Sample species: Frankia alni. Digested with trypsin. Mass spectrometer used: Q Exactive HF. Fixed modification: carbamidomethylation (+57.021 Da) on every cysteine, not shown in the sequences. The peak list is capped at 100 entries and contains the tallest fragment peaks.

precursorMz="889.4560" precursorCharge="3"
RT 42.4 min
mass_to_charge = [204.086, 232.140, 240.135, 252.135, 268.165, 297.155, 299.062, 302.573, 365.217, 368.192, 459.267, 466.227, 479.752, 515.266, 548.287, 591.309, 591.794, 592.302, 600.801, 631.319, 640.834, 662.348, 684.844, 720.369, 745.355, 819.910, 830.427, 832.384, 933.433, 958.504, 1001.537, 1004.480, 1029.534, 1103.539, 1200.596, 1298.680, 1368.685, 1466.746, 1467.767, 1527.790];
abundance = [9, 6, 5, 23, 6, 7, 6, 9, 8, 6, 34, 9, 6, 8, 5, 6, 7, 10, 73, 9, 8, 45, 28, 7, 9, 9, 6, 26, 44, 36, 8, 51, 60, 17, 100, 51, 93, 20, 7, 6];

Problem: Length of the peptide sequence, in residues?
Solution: Its length is 29 residues.

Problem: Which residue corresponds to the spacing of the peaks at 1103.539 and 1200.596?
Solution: The gap equals 97.057 and corresponds to proline (P), which has a residue mass of 97.053.

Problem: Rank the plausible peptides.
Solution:
#1 APEPAPVPAQAPTAPAPVATSNGDGGIGR	almost certain, 98%

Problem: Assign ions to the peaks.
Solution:
- y2, 232.140
- int. APA, 240.135
- int. APV, 268.165
- int. PAQ, 297.155
- int. PAPV, 365.217
- int. PAQA, 368.192
- y5, 459.267
- b5, 466.227
- int. PEPAPV, 591.309
- y13-H2O(2+), 591.794
- y13(2+), 600.801
- y7, 631.319
- b7, 662.348
- y15(2+), 684.844
- y16(2+), 720.369
- y8, 745.355
- b9, 830.427
- y9, 832.384
- y10, 933.433
- b10, 958.504
- a11, 1001.537
- y11, 1004.480
- b11, 1029.534
- y12, 1103.539
- y13, 1200.596
- b14, 1298.680
- y15, 1368.685
- b16, 1466.746

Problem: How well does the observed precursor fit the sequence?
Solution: Taking 889.4559 as the calculated m/z, the error equals +0.1 ppm.